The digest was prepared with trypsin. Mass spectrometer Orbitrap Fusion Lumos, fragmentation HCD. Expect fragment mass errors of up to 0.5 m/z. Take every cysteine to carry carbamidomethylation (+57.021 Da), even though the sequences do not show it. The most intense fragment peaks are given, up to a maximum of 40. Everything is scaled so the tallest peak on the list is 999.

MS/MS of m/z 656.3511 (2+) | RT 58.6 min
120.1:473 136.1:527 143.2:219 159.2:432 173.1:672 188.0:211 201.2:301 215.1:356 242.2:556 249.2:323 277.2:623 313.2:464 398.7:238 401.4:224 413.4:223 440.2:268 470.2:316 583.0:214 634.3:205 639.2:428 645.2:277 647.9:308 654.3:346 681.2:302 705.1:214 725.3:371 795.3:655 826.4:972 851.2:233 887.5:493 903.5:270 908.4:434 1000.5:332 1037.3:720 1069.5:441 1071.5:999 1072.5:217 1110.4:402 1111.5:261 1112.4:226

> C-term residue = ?
Residue: arginine (R).

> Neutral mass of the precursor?
It is 1310.688 Da, since (m/z − 1.00728) × 2 gives that value.

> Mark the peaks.
159.2 imm(W) | 215.1 a2 | 470.2 y4 | 583.0 y11-H2O++ | 654.3 y6 | 725.3 y7 | 826.4 y8 | 1069.5 y10

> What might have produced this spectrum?
* ELGWTAALGLDR[+10.0083] 0.99

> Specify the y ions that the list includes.
y4, y6, y7, y8 and y10.

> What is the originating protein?
UDP-glucose 4-epimerase (GALE, A0A4X1VTU2), residues 317 to 328.

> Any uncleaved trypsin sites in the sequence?
Zero.